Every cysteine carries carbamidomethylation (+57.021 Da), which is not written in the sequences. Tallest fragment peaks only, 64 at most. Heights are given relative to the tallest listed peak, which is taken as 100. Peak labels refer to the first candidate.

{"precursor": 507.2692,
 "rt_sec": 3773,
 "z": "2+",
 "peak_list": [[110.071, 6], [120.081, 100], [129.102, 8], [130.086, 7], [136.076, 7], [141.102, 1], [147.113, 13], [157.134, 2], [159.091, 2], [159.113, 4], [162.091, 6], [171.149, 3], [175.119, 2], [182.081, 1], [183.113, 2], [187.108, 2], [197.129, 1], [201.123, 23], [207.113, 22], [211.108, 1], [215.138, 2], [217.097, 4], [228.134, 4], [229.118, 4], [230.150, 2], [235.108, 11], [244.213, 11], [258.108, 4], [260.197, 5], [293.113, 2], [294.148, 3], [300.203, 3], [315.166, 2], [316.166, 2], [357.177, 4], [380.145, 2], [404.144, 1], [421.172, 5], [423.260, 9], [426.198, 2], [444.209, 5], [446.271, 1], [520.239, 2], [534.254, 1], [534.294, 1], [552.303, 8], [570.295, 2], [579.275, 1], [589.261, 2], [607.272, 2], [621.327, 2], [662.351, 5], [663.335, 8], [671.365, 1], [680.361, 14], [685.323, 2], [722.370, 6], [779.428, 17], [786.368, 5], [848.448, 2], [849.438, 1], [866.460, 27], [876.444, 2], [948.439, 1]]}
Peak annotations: {"imm(F)": 120.081, "y1-H2O": 129.102, "y1-NH3": 130.086, "imm(Y)": 136.076, "y1": 147.113, "SV-CO internal": 159.113, "SV internal": 187.108, "a2": 207.113, "b2-H2O": 217.097, "VQ internal": 228.134, "b2": 235.108, "QE internal": 258.108, "y2": 260.197, "EY internal": 293.113, "SVQ internal": 315.166, "b3-H2O": 316.166, "VQE internal": 357.177, "QEY internal": 421.172, "y3": 423.260, "SVQE internal": 444.209, "VQEY internal": 520.239, "QEYL internal": 534.254, "y4-H2O": 534.294, "y4": 552.303, "y5-H2O": 662.351, "y5-NH3": 663.335, "y5": 680.361, "y6": 779.428, "y7-H2O": 848.448, "y7-NH3": 849.438, "y7": 866.460}
Sequence: FSVQEYLK (99%)
Mods: none; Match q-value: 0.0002; Source protein: RBR-type E3 ubiquitin transferase (EHI_120320, C4M8I4); Taxon: Entamoeba histolytica; Order taken from the database: none

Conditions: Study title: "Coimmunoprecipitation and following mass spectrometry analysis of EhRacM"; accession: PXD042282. The specimen is from Entamoeba histolytica HM-1:IMSS. The sample: strain: HM-1:IMSS; material: trophozoites; genotype: empty vector (pEhEx-HA mock); treatment: DSP crosslinking; medium: BIS medium; extract: anti-HA co-immunoprecipitation eluate. Cleaved with trypsin. Run on Orbitrap Fusion Lumos.